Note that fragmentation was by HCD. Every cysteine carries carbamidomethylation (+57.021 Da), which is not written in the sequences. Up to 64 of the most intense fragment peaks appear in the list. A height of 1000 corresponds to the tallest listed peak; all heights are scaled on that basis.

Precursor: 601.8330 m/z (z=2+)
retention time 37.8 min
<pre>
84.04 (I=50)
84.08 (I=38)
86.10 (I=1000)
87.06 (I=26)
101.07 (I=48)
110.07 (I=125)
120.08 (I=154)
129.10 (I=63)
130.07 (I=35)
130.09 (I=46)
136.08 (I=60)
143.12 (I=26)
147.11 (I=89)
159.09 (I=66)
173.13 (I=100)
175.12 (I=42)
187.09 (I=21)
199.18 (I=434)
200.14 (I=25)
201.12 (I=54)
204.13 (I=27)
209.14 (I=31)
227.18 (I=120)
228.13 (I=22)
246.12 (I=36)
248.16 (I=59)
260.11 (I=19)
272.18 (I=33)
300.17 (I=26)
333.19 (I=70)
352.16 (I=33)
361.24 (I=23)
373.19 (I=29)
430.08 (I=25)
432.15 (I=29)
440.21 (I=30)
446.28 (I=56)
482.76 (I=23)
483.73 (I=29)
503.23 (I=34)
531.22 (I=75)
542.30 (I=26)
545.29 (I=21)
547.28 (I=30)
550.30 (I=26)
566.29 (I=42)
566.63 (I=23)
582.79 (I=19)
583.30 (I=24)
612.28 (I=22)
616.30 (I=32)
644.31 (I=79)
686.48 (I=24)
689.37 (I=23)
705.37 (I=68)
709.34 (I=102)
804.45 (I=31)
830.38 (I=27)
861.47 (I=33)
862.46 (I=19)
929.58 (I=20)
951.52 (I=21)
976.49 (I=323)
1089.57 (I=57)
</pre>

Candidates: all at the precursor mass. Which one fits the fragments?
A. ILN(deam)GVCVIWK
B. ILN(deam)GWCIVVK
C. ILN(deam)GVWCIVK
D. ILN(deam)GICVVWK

Choice A (ILN(deam)GVCVIWK). b and y ions that find a matching peak: 10 for A, 7 for B, 8 for C and 8 for D.

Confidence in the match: firm
Labelled peaks:
84.08  imm. K-NH3
86.10  imm. L/I
129.10  y1-H2O
130.09  y1-NH3
147.11  y1
159.09  imm. W
199.18  a2
227.18  b2
260.11  int VC
272.18  int IW-CO
300.17  int IW
333.19  y2
373.19  int CVI
432.15  int N(deam)GVC
446.28  y3
545.29  y9++
705.37  y5
804.45  y6
861.47  y7
976.49  y8
1089.57  y9